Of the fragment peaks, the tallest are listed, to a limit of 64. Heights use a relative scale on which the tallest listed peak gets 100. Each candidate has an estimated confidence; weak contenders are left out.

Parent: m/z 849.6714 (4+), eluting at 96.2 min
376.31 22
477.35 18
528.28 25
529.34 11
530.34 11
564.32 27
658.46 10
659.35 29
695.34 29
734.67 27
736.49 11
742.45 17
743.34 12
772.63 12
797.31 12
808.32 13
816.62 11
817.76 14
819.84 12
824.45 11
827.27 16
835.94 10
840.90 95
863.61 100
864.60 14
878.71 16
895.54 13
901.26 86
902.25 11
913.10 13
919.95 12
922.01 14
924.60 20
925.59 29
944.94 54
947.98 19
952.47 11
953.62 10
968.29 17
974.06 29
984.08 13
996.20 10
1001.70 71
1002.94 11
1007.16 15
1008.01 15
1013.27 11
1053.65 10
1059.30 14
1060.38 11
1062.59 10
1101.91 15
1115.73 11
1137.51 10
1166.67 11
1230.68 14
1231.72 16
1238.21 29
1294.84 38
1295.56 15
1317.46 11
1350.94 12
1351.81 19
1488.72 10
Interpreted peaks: y1 at 376.31, y2 at 477.35, y3 at 564.32, y4 at 695.34, y5 at 808.32, b4 at 659.35, b7 at 924.60, b15++ at 895.54, b19++ at 1137.51, b21++ at 1238.21, b22++ at 1294.84, b6 or b14++ at 827.27
Assignment: (+229.16)-DVQSPAPSENPDVSHPEEESNIIMSTK(+229.16) (confidence 99%)
PTMs: a TMT 6/10/11-plex tag on the N-terminus and a TMT 6/10/11-plex tag on K27
Elemental formula: C138[13C]8H233N35[15N]2O53S
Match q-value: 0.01
Protein: Thiamine transporter 2 (SLC19A3, Q9BZV2)
Protein positions: 469-495
Protein's organism: Homo sapiens

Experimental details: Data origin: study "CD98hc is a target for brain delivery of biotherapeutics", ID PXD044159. The sample was prepared from Homo sapiens. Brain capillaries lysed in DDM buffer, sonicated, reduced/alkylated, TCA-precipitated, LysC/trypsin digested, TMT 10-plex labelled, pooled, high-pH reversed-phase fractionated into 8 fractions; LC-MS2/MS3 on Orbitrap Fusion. Digestion was done with trypsin. MS instrument: Orbitrap Fusion | fragmentation: CID. Fragment tolerance: 0.5 m/z.